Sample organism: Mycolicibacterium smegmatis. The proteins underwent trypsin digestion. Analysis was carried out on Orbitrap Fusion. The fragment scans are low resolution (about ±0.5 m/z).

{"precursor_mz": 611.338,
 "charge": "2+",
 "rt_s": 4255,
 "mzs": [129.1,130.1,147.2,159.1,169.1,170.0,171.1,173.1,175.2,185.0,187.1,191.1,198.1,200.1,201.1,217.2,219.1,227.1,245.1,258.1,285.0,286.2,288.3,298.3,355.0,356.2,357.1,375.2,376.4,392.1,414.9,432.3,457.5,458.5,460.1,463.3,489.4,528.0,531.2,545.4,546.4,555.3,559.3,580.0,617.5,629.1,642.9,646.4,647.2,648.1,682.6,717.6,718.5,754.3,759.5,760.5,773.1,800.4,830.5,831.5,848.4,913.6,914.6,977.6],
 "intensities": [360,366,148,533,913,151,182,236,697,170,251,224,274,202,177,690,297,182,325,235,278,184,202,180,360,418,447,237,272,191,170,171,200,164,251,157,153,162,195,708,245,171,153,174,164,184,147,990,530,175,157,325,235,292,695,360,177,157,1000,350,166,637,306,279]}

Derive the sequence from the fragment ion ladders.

The precursor's neutral mass is 1220.661 Da, given m/z 611.338 and charge 2+.

y series (read from the C-terminus; start 19.018, water plus a proton):
y1 175.2: +156.2 = R
y2 288.3: +113.1 = L/I
y3 375.2: +86.9 = S
y5 545.4: +170.2 = a gap that fits A + V, or G + L/I (order open)
y6 646.4: +101.0 = T
y7 759.5: +113.1 = L/I
y8 830.5: +71.0 = A
y9 977.6: +147.1 = tentatively F, or M(+15.99)
Remainder from the last y ion to MH+: 244.1 = a gap that fits D + E, or F + P, or L/I + M, or M(+15.99) + P (order open)

Take a proton (1.007) as the start and read the b series from the N-terminus:
b2 245.1: +244.1 = a gap that fits D + E, or F + P, or L/I + M, or M(+15.99) + P (order open)
b3 392.1: +147.0 = tentatively F, or M(+15.99)
b4 463.3: +71.2 = A

Putting the steps together: <gap 244.1><gap 147.0>ALT<gap 170.2>SLR. This is not a full sequence. Mass does not tell L from I, so L stands for either.

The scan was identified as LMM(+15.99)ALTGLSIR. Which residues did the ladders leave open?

244.1: LM, 244.125 by calculation
147.0: M(+15.99), 147.035 by calculation
170.2: GL, 170.106 by calculation
The peptide's calculated mass is 1220.662 Da.

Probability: 0.99
Peak identities:
* 175.2 = y1
* 288.3 = y2
* 375.2 = y3
* 545.4 = y5
* 646.4 = y6
* 759.5 = y7
* 830.5 = y8
* 977.6 = y9
* 489.4 = y9++
* 245.1 = b2
* 392.1 = b3
* 463.3 = b4
* 227.1 = b2-H2O
* 217.2 = a2
* 546.4 = y5 M+1
* 647.2 = y6 M+1
* 760.5 = y7 M+1
* 831.5 = y8 M+1